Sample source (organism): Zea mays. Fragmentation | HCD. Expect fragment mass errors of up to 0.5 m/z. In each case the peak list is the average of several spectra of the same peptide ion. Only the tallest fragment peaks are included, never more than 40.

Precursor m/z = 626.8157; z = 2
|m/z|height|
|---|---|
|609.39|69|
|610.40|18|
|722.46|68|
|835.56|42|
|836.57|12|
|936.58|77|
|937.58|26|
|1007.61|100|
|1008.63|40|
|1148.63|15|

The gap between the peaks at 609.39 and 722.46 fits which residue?
Observed difference: 113.07. Matching residue: leucine or isoleucine (L/I). Residue mass: 113.08.

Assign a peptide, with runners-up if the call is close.
NMATLLAEFDK
Estimated probability: 0.99
Other contenders: none found

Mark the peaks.
1007.61	y(9)
936.58	y(8)
609.39	y(5)
722.46	y(6)
835.56	y(7)
1008.63	y(9) 13C
937.58	y(8) 13C
610.40	y(5) 13C
836.57	y(7) 13C